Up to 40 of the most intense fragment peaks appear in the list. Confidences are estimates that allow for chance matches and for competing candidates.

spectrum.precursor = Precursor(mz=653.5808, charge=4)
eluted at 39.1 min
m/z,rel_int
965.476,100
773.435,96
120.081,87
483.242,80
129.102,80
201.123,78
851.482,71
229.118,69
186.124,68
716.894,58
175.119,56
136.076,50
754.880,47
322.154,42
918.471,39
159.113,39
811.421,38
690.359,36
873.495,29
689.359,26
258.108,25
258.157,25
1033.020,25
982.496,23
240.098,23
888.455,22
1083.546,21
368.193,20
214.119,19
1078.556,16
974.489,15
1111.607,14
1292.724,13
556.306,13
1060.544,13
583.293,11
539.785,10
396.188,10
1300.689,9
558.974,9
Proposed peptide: VSSTATTQDVIETLAEKFRPDM[Oxidation]R, probable, 90%
Molecular formula: C110H183N31O40S
Monoisotopic mass: 2610.2959 Da
Error: -0.7 ppm
Share of listed intensity explained: 32%
Cleavages seen: 10 of 22
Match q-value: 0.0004
Species: Homo sapiens
Measured neutral mass: 2610.294 Da
Labelled peaks:
175.119,y1+
322.154,y2+
583.293,y9++
690.359,y11++
754.880,y12++
811.421,y13++
918.471,y15++
982.496,y16++
1033.020,y17++
1083.546,y18++
258.157,y2-CH4SO+
159.113,a2+
120.081,F immonium

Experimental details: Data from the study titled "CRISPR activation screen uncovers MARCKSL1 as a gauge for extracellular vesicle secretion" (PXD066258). In terms of species, the sample is from Homo sapiens. TurboID streptavidin pull-down gel bands; reduction, alkylation, in-gel trypsin digestion. Cleavage enzyme: trypsin. Fragmentation technique: HCD.